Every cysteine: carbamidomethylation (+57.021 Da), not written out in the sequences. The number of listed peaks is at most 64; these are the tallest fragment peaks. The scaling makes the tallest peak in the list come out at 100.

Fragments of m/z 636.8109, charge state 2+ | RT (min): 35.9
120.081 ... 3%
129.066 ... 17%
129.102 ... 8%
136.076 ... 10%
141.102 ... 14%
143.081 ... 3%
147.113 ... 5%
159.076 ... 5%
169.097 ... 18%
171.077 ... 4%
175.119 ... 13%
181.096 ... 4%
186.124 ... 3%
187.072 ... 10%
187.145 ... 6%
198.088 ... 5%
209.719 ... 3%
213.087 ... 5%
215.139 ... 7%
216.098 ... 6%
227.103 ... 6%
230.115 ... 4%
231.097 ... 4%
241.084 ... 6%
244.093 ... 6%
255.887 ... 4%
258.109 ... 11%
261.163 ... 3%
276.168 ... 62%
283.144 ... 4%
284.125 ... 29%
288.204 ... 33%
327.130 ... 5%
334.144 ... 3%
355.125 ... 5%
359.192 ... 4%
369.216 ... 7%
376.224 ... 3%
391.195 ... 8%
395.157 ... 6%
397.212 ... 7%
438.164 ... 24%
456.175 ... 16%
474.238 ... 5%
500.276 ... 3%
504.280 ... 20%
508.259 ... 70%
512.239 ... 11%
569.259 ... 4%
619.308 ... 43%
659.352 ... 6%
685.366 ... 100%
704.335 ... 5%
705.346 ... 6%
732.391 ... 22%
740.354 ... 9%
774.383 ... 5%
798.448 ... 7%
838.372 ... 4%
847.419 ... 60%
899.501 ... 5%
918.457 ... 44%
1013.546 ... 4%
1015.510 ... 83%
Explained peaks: 175.119: y(1) +R, 276.168: y(2) +T, 391.195: y(3) +D, 504.280: y(4) +I, 619.308: y(5) +D, 732.391: y(6) +L, 847.419: y(7) +D, 918.457: y(8) +A, 1015.510: y(9) +P, 508.259: y(9) 2+, 129.066: b(2) +AG, 258.109: b(3) +E, 230.115: a(3), 141.102: int PA-CO, 159.076: int GE-CO, 169.097: int PA, 187.072: int GE, 227.103: int EP, 284.125: int GEP, 397.212: int PADL, 512.239: int PADLD
Peptide call: AGEPADLDIDTR
Certainty: very strong, 99%
Competing matches: none close
Elemental formula: C52H85N15O22
Monoisotopic mass: 1271.5994 Da
Error: +6.2 ppm
Intensity explained: 60%
Precursor neutral mass: 1271.607 Da
Residues the ladder does not order: A1-G2

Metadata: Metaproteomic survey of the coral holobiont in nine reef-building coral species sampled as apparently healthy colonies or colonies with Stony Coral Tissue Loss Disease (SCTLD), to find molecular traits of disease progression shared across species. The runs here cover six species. Conditions of this sample: organism: Diploria labyrinthiformis; material: coral nubbin (tissue with skeleton). The digest was prepared with trypsin. Data were collected on Orbitrap Fusion Lumos.